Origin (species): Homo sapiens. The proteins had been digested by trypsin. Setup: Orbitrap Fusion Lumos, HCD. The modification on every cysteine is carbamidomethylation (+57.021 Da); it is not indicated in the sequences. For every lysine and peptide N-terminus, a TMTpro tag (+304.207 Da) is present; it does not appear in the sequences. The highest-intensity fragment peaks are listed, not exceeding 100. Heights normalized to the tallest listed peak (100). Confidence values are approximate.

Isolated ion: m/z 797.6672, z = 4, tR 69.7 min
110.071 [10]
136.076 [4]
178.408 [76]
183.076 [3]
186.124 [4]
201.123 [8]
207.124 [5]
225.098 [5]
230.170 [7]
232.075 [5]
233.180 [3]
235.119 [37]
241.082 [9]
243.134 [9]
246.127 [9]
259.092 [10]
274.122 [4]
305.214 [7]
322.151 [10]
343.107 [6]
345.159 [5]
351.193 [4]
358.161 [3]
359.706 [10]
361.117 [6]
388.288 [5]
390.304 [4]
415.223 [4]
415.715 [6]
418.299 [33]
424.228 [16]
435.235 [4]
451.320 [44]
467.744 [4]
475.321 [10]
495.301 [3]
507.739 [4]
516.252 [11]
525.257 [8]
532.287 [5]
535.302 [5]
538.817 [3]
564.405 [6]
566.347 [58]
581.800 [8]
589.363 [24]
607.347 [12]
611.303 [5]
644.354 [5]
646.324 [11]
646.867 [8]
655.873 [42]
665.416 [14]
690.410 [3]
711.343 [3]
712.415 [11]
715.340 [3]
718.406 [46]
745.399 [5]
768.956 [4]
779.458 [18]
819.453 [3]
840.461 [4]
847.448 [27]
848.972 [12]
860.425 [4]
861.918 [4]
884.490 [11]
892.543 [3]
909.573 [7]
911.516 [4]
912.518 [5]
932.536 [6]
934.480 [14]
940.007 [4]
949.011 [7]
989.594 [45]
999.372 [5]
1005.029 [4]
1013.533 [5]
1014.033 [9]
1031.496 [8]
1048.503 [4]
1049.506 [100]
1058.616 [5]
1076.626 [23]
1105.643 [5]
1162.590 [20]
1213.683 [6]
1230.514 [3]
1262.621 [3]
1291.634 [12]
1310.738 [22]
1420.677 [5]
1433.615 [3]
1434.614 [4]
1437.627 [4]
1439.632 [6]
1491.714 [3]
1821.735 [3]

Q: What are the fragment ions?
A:
  451.320 y1 +K
  566.347 y2 +D
  665.416 y3 +V
  779.458 y4 +N
  892.543 y5 +I
  989.594 y6 +P
  495.301 y6(2+)
  1076.626 y7 +S
  538.817 y7(2+)
  1213.683 y8 +H
  607.347 y8(2+)
  1310.738 y9 +P
  655.873 y9(2+)
  712.415 y10(2+) +L
  768.956 y11(2+) +I
  848.972 y12(2+) +C
  884.490 y13(2+) +A
  949.011 y14(2+) +E
  1013.533 y15(2+) +E
  418.299 b1 +I
  475.321 b2 +G
  589.363 b3 +N
  718.406 b4 +E
  847.448 b5 +E
  934.480 b6 +S
  1049.506 b7 +D
  1162.590 b8 +L
  1291.634 b9 +E
  1420.677 b10 +E
  1491.714 b11 +A
  1058.616 y7-H2O
  646.867 y9-H2O(2+)
  840.461 y12-NH3(2+)
  940.007 y14-H2O(2+)
  1005.029 y15-NH3(2+)
  1031.496 b7-H2O
  390.304 a1
  690.410 a4
  819.453 a5
  207.124 int. PH-CO
  225.098 int. HS
  232.075 int. AC
  235.119 int. PH
  241.082 int. EE-H2O
  243.134 int. LE
  246.127 int. CI-CO
  259.092 int. EE
  274.122 int. CI
  322.151 int. PHS
  343.107 int. EAC-H2O
  345.159 int. ACI
  358.161 int. DLE
  361.117 int. EAC
  435.235 int. LPHS
  532.287 int. PHSPI
  110.071 imm. H
  305.214 cleaved tag
  1014.033 y15(2+) 13C

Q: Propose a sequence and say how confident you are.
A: IGNEESDLEEACILPHSPINVDK - high, 99%

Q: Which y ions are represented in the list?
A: y1, y2, y3, y4, y5, y6, y7, y8, y9, y10, y11, y12, y13, y14 and y15.

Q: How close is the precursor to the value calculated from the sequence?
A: Error in ppm: +1.0 (calculated m/z 797.6664).

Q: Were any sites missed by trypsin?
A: The peptide contains none.

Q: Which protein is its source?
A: Putative HERC2-like protein 3 (HERC2P3, Q9BVR0), residues 299 to 321 (shared; other genes: 1).